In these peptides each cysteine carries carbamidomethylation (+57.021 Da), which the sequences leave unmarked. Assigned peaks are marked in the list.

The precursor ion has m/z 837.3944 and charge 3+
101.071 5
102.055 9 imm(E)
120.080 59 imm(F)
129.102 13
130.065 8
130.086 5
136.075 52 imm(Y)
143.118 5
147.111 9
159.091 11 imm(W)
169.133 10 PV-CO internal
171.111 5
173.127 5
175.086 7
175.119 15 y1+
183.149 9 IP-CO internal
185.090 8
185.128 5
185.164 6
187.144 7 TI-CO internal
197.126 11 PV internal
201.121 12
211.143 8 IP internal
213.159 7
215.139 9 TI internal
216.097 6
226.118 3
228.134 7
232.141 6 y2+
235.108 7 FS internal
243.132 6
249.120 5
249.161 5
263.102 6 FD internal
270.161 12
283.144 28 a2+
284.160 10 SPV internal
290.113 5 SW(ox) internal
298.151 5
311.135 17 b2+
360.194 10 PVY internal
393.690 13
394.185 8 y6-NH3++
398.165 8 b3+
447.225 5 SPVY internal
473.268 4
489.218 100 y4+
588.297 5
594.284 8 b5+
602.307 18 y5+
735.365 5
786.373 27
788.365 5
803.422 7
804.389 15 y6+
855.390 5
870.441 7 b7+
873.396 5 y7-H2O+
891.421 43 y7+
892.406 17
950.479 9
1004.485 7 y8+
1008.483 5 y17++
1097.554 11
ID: YFSPVYLFDEGSTISW(ox)IPCGR [good, 90%]
Modified residues: oxidation on W16; Molecular formula: C117H164N26O34S; Monoisotopic mass: 2509.1624 Da; Explained intensity: 67%; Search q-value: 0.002; Protein's organism: Arabidopsis thaliana; Measured neutral mass: 2509.161 Da; Residues whose order the peaks leave open: Y1-F2, Y6-L7, F8-T13, P18-C19

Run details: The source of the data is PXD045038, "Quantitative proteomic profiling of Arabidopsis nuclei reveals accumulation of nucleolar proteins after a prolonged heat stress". The sample under study is from Arabidopsis thaliana. The sample: strain: Col-0; material: seedling nuclei; time: 15-day-old seedlings; medium: MS medium with 1% sucrose; extract: nuclear protein extract. Cleaved with trypsin. Acquisition instrument: Q Exactive Plus.